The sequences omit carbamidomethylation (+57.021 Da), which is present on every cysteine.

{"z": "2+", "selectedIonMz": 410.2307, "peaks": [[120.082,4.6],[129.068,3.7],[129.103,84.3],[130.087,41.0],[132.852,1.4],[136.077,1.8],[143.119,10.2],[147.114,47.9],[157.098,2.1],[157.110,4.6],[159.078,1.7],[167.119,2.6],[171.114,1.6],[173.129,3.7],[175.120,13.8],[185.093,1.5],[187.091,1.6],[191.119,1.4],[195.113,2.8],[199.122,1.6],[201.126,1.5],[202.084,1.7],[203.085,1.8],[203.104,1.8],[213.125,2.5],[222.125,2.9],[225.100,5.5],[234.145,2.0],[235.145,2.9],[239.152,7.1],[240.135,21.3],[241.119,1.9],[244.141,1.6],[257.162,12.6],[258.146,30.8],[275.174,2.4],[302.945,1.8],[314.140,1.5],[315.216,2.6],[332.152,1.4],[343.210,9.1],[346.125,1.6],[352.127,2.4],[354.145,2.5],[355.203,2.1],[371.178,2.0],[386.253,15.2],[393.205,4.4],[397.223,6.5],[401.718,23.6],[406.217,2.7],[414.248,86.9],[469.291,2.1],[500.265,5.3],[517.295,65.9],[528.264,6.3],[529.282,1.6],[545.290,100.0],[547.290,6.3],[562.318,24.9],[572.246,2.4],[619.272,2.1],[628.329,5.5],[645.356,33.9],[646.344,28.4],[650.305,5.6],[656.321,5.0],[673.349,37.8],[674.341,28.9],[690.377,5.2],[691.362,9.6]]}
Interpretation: RSVAMQK, probability 99%
Elemental formula: C33H62N12O10S | Intensity explained: 72% | Bonds covered: 5 of 6 | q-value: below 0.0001 | Protein match: 3-ketoacyl-CoA thiolase 2, peroxisomal (PED1, Q56WD9) | Residues: 306-312 | Protein's organism: Arabidopsis thaliana | Measured neutral mass: 818.447 Da
Interpreted peaks:
129.103,y1-H2O+
130.087,y1-NH3+
143.119,internal VA-CO
147.114,y1+
171.114,internal VA
203.085,internal AM
244.141,b2+
257.162,y2-H2O+
258.146,y2-NH3+
275.174,y2+
315.216,a3+
343.210,b3+
386.253,a4+
397.223,b4-NH3+
401.718,p-NH3++
406.217,y3+
414.248,b4+
517.295,a5+
528.264,b5-NH3+
545.290,b5+
645.356,a6+
656.321,b6-NH3+
673.349,b6+

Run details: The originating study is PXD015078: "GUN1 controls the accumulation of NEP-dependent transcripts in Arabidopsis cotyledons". The biological source of the sample is Arabidopsis thaliana. Recorded for this sample: strain: Col-0; genotype: wild type; material: seedlings (cotyledons); treatment: lincomycin; time: 6 days after sowing; extract: soluble protein fraction. Digestion protease: trypsin. Acquisition instrument: Q Exactive.